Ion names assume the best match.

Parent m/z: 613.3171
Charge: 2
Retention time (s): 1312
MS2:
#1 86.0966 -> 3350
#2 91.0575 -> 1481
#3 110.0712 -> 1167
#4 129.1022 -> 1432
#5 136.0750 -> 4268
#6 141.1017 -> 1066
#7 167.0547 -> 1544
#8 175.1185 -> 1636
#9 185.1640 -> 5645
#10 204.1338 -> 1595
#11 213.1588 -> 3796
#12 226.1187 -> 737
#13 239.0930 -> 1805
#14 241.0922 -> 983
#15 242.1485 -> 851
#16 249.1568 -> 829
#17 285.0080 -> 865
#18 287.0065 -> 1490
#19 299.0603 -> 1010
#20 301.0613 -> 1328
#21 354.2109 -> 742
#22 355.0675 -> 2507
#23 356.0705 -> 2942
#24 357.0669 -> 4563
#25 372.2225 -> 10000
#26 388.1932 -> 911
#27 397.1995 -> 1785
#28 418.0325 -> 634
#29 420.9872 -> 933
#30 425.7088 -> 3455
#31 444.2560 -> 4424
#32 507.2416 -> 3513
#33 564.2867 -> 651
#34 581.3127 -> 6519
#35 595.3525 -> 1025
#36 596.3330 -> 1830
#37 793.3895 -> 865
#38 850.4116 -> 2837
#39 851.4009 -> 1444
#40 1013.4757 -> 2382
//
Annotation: y1 +R = 175.1185, y4 +PTA = 444.2560, y5 +H = 581.3127, y7 +PD = 793.3895, y7++ = 397.1995, y8 +G = 850.4116, y8++ = 425.7088, y9 +Y = 1013.4757, y9++ = 507.2416, b2 +VL = 213.1588, y5-NH3 = 564.2867, y7-H2O++ = 388.1932, a2 = 185.1640, imm(L/I) = 86.0966, imm(H) = 110.0712, imm(Y) = 136.0750
Likeliest peptide: VLYGPDHPTAR
Confidence: almost certain
Monoisotopic mass: 1224.6251 Da; Share of listed intensity explained: 52%; Cleavages seen: 6 of 10; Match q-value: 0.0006

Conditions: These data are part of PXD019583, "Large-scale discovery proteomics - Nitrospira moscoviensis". The sample analysed here came from Nitrospira moscoviensis. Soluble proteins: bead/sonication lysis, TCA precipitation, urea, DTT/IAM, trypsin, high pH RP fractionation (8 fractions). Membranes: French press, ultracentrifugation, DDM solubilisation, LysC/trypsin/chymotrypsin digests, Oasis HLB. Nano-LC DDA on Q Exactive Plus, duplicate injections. Sample details: run type: fraction series; strain: M-1; genome: NZ_CP011801.1; material: cells; medium: NOB mineral salts medium with nitrite; setting: membrane bioreactor, steady state; extract: soluble protein fraction, high pH reversed-phase fractionated; fraction: high pH fraction 3. Peptides were generated by digestion with trypsin.